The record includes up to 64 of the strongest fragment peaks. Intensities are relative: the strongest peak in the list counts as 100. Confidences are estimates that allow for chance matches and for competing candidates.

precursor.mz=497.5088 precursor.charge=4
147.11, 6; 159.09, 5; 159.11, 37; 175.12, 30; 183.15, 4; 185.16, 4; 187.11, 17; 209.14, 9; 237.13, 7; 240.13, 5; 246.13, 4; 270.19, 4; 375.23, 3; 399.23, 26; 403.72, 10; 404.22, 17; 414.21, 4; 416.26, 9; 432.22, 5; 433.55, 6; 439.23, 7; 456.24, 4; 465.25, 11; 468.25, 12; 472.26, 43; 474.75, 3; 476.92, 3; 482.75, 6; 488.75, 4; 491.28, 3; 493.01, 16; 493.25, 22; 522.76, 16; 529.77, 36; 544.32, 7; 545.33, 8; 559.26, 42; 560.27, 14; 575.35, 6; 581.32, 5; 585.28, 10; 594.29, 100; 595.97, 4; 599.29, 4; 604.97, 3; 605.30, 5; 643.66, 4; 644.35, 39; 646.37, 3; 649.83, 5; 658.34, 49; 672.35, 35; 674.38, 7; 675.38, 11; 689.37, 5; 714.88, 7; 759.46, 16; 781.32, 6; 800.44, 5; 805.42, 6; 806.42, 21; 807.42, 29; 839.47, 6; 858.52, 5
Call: RLEC(cam)LKEDVQRQQER (99%)
Mods: carbamidomethylation on C4 | Elemental formula: C80H139N29O28S | Calculated monoisotopic mass: 1986.0065 Da | Intensity explained: 62% | Cleavages seen: 10 of 14 | Source protein: Cell division cycle 5-like protein (Cdc5l, Q6A068) | Taxon: Mus musculus
Peaks accounted for:
y1	175.12
y3	432.22
y4	560.27
y7^2	472.26
y8^2	529.77
y9^2	594.29
y10^2	658.34
y10^3	439.23
y11^2	714.88
y11^3	476.92
b2	270.19
b3	399.23
b4	559.26
b5	672.35
b6	800.44
b7^2	465.25
b8^2	522.76
b14^3	604.97
y3-18	414.21
y9-18^2	585.28
y10-17^2	649.83
b7-18^2	456.24
a5	644.35
precursor-18^4	493.01
precursor-17^4	493.25
b14^3 iso1	605.30

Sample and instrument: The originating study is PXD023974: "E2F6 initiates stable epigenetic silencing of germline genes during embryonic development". This one is from Mus musculus. Conditions of this sample: strain: E14TG2a embryonic stem cells; material: nuclear extract; genotype: 3xHA-E2F6 expressing; treatment: anti-HA immunoprecipitation. The data come from Q Exactive Plus.